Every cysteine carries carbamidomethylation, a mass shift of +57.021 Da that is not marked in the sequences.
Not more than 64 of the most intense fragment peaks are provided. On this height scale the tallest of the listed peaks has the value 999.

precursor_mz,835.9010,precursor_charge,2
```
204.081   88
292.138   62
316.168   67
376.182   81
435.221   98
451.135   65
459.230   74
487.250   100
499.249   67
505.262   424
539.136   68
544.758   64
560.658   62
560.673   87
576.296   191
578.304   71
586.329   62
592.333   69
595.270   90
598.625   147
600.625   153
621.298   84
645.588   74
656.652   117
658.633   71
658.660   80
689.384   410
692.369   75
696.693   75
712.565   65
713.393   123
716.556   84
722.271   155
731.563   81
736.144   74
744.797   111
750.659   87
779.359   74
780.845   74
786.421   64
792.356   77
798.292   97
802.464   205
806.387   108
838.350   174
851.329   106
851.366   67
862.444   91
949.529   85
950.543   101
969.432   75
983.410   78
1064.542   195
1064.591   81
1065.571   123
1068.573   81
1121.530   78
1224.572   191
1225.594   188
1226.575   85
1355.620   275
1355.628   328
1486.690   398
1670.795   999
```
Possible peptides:
  LAMMCDFILAADTAK - near certain
Modified residues: only the fixed ones; Molecular formula: C72H119N17O22S3; Calculated monoisotopic mass: 1669.7878 Da; Mass error: -0.2 ppm; Cleavages seen: 10 of 14; Protein match: enoyl-CoA hydratase (CCNA_00006, A0A0H3C490); Protein positions: 117-131; Specificity: one end was not made by the enzyme
Ion assignments: y5 (505.262) | y6 (576.296) | y7 (689.384) | y8 (802.464) | y9 (949.529) | y10 (1064.542) | y11 (1224.572) | y12 (1355.628) | y13 (1486.690) | y14++ (779.359) | b3 (316.168) | b6 (722.271) | y5-H2O (487.250) | b7-H2O (851.329) | precursor (1670.795)

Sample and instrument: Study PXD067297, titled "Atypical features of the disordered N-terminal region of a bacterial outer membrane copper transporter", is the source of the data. The sample was obtained from Caulobacter vibrioides NA1000. Experimental condition: strain: NA1000; medium: PYE. Proteins were digested with trypsin. Acquisition was done on timsTOF Pro.